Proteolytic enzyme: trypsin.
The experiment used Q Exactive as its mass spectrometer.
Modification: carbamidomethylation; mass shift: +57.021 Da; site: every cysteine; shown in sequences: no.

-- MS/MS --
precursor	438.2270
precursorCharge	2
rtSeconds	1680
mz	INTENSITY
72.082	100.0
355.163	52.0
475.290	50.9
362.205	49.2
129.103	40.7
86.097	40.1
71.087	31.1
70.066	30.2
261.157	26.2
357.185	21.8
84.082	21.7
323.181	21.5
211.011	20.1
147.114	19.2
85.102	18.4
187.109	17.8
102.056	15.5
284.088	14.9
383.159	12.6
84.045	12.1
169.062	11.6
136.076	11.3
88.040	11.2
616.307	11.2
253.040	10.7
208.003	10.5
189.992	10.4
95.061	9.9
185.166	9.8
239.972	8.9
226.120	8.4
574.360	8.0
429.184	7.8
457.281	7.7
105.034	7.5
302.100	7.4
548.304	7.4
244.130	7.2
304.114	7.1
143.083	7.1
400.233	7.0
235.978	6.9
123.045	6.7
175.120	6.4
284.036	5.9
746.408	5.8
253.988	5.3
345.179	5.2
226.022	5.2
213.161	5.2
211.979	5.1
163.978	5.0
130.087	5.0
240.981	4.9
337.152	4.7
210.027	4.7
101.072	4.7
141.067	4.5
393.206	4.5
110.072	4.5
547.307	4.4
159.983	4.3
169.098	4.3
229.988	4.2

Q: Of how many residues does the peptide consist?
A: 8 residues in total.

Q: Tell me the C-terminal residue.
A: Lysine, K.

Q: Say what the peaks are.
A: 72.082 (imm V), 84.045 (imm E-H2O), 84.082 (imm K-NH3), 86.097 (imm L/I), 88.040 (imm D), 102.056 (a1+), 129.103 (y1-H2O+), 130.087 (y1-NH3+), 147.114 (y1+), 169.062 (b2-H2O+), 185.166 (internal VL-CO), 213.161 (internal VL), 244.130 (y2-NH3+), 261.157 (y2+), 284.088 (b3-H2O+), 302.100 (b3+), 345.179 (y3-NH3+), 362.205 (y3+), 383.159 (b4-H2O+), 457.281 (y4-H2O+), 475.290 (y4+), 574.360 (y5+), 746.408 (y7+)

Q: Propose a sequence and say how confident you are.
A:
1) EGDVLTNK: 99%

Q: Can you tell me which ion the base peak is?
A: m/z 72.082 is due to imm V, that is, the immonium ion of valine.

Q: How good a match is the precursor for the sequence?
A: A theoretical m/z of 438.2271 puts the error at -0.2 ppm.